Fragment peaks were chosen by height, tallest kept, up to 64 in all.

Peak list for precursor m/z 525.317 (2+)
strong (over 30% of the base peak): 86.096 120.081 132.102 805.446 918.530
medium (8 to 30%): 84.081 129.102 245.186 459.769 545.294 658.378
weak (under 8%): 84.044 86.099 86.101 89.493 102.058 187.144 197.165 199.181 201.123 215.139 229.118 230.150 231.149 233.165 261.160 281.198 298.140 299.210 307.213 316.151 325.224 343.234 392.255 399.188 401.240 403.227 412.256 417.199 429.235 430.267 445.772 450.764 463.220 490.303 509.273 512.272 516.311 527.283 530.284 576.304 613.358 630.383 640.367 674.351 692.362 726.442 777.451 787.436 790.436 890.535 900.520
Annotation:
y1 +L: 132.102
y2 +L: 245.186
y3 +F: 392.255
b2 +KT: 230.150
b3 +L: 343.234
b4 +S: 430.267
b5 +D: 545.294
b6 +I: 658.378
b7 +F: 805.446
b7++: 403.227
b8 +L: 918.530
b8++: 459.769
b3-H2O: 325.224
b4-H2O: 412.256
b5-H2O: 527.283
b6-H2O: 640.367
b7-H2O: 787.436
b8-H2O: 900.520
b8-H2O++: 450.764
a6: 630.383
a7: 777.451
a8: 890.535
precursor-H2O++: 516.311
internal TL-CO: 187.144
internal LS: 201.123
internal TL: 215.139
internal DI: 229.118
internal IF-CO: 233.165
internal IF: 261.160
internal LSD-H2O: 298.140
internal LSD: 316.151
internal TLSD: 417.199
internal LSDI: 429.235
internal SDIF: 463.220
imm(K-NH3): 84.081
imm(L/I): 86.096
imm(F): 120.081
Likeliest peptide: KTLSDIFLL (99%)
Modifications: none
Chemical formula: C50H84N10O14
Calculated monoisotopic mass: 1048.6168 Da
Intensity explained: 90%
Backbone bonds with an ion: 7 of 8
Protein match: Translation initiation factor eIF2 assembly protein (CDC123, O75794)
Residues: 125-133
Neutral mass: 1048.619 Da

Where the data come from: The sample originates from Homo sapiens. No enzymatic digestion preceded the measurement of these peptides. MS instrument: Orbitrap Fusion | fragmentation: HCD.